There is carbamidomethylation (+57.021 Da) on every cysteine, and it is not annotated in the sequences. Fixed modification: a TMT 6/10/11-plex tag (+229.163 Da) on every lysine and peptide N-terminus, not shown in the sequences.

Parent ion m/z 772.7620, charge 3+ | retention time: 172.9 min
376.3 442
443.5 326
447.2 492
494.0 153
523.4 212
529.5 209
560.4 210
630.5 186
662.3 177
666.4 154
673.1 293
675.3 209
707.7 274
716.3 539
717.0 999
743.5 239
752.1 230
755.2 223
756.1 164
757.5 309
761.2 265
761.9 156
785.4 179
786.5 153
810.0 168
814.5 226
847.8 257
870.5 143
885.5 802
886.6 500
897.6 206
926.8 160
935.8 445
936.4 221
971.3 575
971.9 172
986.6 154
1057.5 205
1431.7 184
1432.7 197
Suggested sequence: ASIEIANESGETPLDIAK, probability 0.99
Matched intensity: 57%
Bonds covered: 9 of 17
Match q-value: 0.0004
Source protein: Arf-GAP with SH3 domain, ANK repeat and PH domain-containing protein 2 (Asap2, Q7SIG6)
Position in protein: 648-665
Species: Mus musculus
Neutral mass: 2315.264 Da
Residues whose order the peaks leave open: A1-I5, N7-E8, S9-E11, P13-L14
Peak labels:
- y1, 376.3
- y2, 447.2
- y3, 560.4
- y4, 675.3
- y6, 885.5
- y6++, 443.5
- y7, 986.6
- y7++, 494.0
- y12++, 752.1
- b5, 743.5
- b6, 814.5
- b8, 1057.5
- b8++, 529.5
- b12, 1431.7
- b12++, 716.3
- b16++, 935.8
- b17++, 971.3
- y10++ or b4, 630.5
- y6 isotope, 886.6
- b12 isotope, 1432.7

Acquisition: The sample was sourced from Mus musculus. Cleaved with trypsin. Run on Orbitrap Fusion Lumos, fragmented with CID. Expect fragment mass errors of up to 0.5 m/z.